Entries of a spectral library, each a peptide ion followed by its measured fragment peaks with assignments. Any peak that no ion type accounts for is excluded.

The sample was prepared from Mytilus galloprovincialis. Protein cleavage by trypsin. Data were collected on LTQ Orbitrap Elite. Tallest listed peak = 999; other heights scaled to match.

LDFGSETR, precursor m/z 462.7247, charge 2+
102.055 : 82 <Imm-E>
120.080 : 999 <Imm-F>
145.060 : 45 <internal GS>
158.092 : 158 <y1-NH3>
175.119 : 342 <y1>
189.087 : 76 <internal SE-CO>
201.123 : 241 <a2>
205.097 : 91 <internal FG>
217.081 : 123 <internal SE>
229.118 : 138 <b2>
231.097 : 39 <internal ET>
235.107 : 182 <internal DF-CO>
259.139 : 199 <y2-NH3>
263.102 : 102 <internal DF>
274.118 : 36 <internal FGS-H2O>
276.166 : 404 <y2>
292.128 : 75 <internal FGS>
320.122 : 78 <internal DFG>
405.209 : 41 <y3>
407.156 : 36 <internal DFGS>
492.241 : 116 <y4>
531.251 : 63 <y5-H2O>
532.234 : 39 <y5-NH3>
549.262 : 540 <y5>
696.329 : 595 <y6>
811.355 : 359 <y7>
Posterior probability: 0.99

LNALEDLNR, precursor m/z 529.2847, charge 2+
102.054 : 153 <Imm-E>
112.086 : 103 <Imm-R-NH3>
157.134 : 150 <internal AL-CO>
158.092 : 664 <y1-NH3>
175.119 : 999 <y1>
185.128 : 232 <internal AL>
186.087 : 146 <internal NA>
200.139 : 253 <a2>
211.107 : 370 <b2-NH3>
228.134 : 555 <b2>
245.076 : 230 <internal ED>
272.134 : 290 <y2-NH3>
282.145 : 139 <b3-NH3>
289.162 : 119 <y2>
299.171 : 252 <b3>
358.161 : 263 <internal LED>
402.245 : 658 <y3>
500.247 : 153 <y4-NH3>
517.271 : 357 <y4>
646.314 : 691 <y5>
759.397 : 372 <y6>
830.435 : 491 <y7>
927.450 : 136 <y8-NH3>
944.475 : 425 <y8>
Posterior probability: 0.99